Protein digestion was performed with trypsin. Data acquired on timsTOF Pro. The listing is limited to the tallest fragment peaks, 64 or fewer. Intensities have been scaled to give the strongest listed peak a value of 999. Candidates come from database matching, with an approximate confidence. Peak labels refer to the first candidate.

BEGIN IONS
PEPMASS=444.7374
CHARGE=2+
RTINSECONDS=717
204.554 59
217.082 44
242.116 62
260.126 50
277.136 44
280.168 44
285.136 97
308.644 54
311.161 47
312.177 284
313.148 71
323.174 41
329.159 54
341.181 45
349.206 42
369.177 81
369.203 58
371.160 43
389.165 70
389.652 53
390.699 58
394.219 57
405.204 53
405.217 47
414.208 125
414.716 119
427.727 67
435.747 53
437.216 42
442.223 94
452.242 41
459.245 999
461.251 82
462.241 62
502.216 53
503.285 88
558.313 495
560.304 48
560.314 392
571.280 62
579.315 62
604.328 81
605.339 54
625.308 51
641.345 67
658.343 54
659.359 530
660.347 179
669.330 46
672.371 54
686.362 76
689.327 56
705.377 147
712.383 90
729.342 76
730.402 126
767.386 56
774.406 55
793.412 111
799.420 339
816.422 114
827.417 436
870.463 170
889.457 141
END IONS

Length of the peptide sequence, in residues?
A total of 8 residues.

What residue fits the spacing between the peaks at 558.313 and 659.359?
It works out to 101.046, which fits threonine (T) (residue mass 101.048).

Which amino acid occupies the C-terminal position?
It is arginine (R).

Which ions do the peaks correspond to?
312.18 -> y2 | 459.25 -> y3 | 558.31 -> y4 | 659.36 -> y5 | 730.40 -> y6 | 442.22 -> y3-NH3 | 641.35 -> y5-H2O | 712.38 -> y6-H2O | 799.42 -> y7-H2O | 313.15 -> b4-H2O | 285.14 -> int. FH

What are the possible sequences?
ASATVFHR
How sure: almost certain